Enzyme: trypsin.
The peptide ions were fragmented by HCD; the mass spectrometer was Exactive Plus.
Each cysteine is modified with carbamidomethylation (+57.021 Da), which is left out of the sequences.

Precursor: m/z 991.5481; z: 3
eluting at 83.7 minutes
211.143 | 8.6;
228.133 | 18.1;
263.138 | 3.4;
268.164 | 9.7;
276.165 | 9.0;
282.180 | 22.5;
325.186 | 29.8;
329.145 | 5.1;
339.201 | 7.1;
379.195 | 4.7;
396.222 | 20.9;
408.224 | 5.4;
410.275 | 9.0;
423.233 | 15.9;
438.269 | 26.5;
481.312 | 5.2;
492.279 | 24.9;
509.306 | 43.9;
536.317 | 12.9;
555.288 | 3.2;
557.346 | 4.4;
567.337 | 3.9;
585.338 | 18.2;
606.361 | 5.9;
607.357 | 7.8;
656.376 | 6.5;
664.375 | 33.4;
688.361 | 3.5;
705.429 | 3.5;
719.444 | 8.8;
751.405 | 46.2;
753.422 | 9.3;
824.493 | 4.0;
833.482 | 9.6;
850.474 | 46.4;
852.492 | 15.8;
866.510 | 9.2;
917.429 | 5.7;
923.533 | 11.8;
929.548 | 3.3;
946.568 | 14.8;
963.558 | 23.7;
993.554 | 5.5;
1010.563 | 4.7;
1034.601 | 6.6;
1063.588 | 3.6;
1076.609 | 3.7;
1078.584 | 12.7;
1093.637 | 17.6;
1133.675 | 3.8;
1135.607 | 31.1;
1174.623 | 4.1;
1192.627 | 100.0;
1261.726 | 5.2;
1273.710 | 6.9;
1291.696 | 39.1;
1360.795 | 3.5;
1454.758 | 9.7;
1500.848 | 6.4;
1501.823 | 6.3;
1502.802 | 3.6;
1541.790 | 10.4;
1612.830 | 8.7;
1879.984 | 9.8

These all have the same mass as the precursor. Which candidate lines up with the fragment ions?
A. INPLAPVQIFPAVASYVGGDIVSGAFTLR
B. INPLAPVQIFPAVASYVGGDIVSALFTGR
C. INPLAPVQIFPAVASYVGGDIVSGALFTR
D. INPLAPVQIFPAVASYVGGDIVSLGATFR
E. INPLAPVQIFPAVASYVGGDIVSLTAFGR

Chosen: C (INPLAPVQIFPAVASYVGGDIVSGALFTR).

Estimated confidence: almost certain
Annotated peaks: 276.165 = y2, 423.233 = y3, 536.317 = y4, 607.357 = y5, 664.375 = y6, 751.405 = y7, 850.474 = y8, 963.558 = y9, 1078.584 = y10, 1135.607 = y11, 1192.627 = y12, 1291.696 = y13, 1454.758 = y14, 1541.790 = y15, 1612.830 = y16, 1879.984 = y19, 228.133 = b2, 325.186 = b3, 438.269 = b4, 509.306 = b5, 606.361 = b6, 705.429 = b7, 833.482 = b8, 946.568 = b9, 1093.637 = b10, 1261.726 = b12, 1360.795 = b13, 1174.623 = y12-H2O, 492.279 = b5-NH3, 929.548 = b9-NH3, 1076.609 = b10-NH3, 1500.848 = b15-H2O, 1501.823 = b15-NH3, 410.275 = a4, 481.312 = a5, 211.143 = internal-PL, 263.138 = internal-YV, 268.164 = internal-APV, 282.180 = internal-PLA, 329.145 = internal-VGGD, 339.201 = internal-PAVA, 396.222 = internal-NPLA, 585.338 = internal-PVQIF